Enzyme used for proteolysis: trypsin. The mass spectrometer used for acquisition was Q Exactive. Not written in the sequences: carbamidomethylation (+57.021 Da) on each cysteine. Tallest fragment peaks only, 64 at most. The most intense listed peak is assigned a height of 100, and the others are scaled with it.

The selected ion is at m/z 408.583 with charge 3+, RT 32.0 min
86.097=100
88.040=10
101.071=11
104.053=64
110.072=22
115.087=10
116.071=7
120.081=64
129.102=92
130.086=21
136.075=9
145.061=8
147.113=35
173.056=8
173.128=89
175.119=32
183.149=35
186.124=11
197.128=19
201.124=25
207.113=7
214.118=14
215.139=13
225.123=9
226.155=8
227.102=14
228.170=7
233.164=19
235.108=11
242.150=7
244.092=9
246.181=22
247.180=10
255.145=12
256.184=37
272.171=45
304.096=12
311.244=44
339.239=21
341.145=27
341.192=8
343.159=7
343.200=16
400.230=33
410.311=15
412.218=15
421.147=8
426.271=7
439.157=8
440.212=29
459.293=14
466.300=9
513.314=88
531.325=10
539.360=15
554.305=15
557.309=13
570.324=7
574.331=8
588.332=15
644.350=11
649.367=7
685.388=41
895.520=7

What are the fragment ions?
86.097 immonium L/I, 129.102 y1-H2O, 130.086 y1-NH3, 147.113 y1, 173.128 y3(2+), 201.124 b2, 228.170 y2-H2O, 246.181 y2, 339.239 int. KPI, 341.145 int. PEN, 343.159 int. ENV, 343.200 y6(2+), 426.271 b4, 440.212 int. PENV, 459.293 y4, 539.360 b5, 570.324 y5-H2O, 588.332 y5, 685.388 y6, 895.520 y8

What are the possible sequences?
TVKPIPENVVK
Conf.: secure

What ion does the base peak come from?
What appears at m/z 86.097 is immonium L/I, namely the immonium ion of leucine or isoleucine.

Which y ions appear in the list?
y1, y2, y3, y4, y5, y6 and y8.

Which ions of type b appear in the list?
b2, b4 and b5.